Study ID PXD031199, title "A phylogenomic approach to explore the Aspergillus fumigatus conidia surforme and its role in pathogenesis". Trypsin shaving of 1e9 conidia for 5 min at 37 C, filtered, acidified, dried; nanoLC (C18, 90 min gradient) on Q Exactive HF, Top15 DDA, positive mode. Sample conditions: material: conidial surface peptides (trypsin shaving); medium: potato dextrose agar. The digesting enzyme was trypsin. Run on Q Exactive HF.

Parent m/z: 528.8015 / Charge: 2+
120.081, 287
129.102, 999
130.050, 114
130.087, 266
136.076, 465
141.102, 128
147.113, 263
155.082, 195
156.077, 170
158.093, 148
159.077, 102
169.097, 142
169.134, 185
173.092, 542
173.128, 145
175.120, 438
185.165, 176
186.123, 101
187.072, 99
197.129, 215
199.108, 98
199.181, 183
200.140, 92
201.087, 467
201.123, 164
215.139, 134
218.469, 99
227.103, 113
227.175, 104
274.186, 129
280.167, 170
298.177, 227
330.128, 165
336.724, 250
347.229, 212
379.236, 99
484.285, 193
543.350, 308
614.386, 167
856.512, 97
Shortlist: {"AEEIAPVTVK": "99%"}
Elemental formula: C47H81N11O16
Calculated mass: 1055.5863 Da
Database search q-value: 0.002
Precursor neutral mass: 1055.588 Da
Termini: one end was not made by the enzyme
Order not fixed by the main ion series: A1-E2, P6-V7, T8-V9
Peaks accounted for:
- y1-H2O, 129.102
- y1-NH3, 130.087
- y1, 147.113
- a2, 173.092
- b2, 201.087
- PVT-H2O internal, 280.167
- PVT internal, 298.177
- b3, 330.128
- y3, 347.229
- y5, 543.350
- y6, 614.386
- y8, 856.512